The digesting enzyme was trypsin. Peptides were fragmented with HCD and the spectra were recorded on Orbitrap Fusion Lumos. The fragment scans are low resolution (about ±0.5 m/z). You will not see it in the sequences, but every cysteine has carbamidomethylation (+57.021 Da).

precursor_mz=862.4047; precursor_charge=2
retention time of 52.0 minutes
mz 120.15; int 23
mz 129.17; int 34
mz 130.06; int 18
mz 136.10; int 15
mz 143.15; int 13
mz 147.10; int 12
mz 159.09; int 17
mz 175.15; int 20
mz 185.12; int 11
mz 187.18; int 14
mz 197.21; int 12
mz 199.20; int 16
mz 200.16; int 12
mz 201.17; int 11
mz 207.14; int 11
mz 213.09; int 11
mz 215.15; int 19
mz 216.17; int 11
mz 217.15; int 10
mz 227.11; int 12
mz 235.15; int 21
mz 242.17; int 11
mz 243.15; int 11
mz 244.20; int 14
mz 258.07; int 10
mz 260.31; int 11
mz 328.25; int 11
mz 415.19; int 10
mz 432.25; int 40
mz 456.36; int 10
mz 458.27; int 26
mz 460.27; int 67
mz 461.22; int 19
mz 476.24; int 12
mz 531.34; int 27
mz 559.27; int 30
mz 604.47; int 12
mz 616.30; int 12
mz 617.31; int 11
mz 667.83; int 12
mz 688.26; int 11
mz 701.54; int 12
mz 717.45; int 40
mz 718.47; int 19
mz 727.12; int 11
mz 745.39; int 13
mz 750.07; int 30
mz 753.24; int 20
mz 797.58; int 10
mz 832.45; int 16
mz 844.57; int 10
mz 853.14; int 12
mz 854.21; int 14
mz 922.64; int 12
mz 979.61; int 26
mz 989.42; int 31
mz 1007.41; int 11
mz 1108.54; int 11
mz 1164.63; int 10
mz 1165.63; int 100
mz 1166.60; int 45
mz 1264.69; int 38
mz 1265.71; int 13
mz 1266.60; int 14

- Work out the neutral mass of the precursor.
  Using (m/z − 1.00728) × 2, the mass is 1722.795 Da.

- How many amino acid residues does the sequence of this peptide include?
  Residues: 16.

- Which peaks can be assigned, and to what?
  175.15 = y1 | 458.27 = y4 | 717.45 = y7 | 832.45 = y8 | 979.61 = y9 | 1108.54 = y10 | 1165.63 = y11 | 1264.69 = y12 | 701.54 = y13 2+ | 750.07 = y14 2+ | 460.27 = b4 | 559.27 = b5 | 616.30 = b6 | 745.39 = b7 | 1007.41 = b9 | 1266.60 = b12 | 215.15 = y2-NH3 | 328.25 = y3-NH3 | 989.42 = b9-H2O | 432.25 = a4 | 531.34 = a5 | 120.15 = F immonium | 461.22 = b4 isotope | 718.47 = y7 isotope | 1166.60 = y11 isotope | 1265.71 = y12 isotope

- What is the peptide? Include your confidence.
  1) (pyro)-QNPHVGEFDGSDIIGR: secure

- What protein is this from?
  NADH dehydrogenase [ubiquinone] 1 alpha subcomplex subunit 11 (A0A913WVE5), residues 5 to 20.